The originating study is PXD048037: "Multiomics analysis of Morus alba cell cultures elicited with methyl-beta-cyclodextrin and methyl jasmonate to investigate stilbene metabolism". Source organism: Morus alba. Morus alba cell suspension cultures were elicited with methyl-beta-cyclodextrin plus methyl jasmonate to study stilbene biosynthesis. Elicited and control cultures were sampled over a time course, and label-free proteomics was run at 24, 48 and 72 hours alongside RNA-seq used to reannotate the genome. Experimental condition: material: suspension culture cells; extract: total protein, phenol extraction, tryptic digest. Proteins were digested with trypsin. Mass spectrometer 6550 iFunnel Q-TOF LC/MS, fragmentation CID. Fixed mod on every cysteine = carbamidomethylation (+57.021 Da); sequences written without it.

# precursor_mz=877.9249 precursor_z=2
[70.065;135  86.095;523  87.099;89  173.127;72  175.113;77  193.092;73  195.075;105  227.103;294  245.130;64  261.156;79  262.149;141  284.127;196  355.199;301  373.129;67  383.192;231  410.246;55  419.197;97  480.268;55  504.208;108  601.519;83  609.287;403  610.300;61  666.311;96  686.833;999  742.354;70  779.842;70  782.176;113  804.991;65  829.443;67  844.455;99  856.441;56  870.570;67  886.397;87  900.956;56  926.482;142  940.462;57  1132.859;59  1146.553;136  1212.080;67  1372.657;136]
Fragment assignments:
262.149,y2 +SR
926.482,y8
1372.657,y12
686.833,y12²⁺
383.192,b4
609.287,b6 +PE
666.311,b7 +G
886.397,b9 +YG
1146.553,b11 +FI
195.075,b2-H2O
355.199,a4
227.103,internal PE
284.127,internal PEG
504.208,internal PEGYG
70.065,immonium P
86.095,immonium L/I
87.099,immonium L/I 13C
Peptide call: [Gln->pyro-Glu]-QTGLPEGYGFIEFASR
Chance of being right: 90%
Modified residues: cyclisation to pyroglutamate on the N-terminus
Calculated mass: 1753.8312 Da
Matched intensity: 72%
Cleavages seen: 7 of 15
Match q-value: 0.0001
Measured neutral mass: 1753.835 Da
Stretches of unproven order: Q1-L4, P5-E6, F10-I11, E12-A14, S15-R16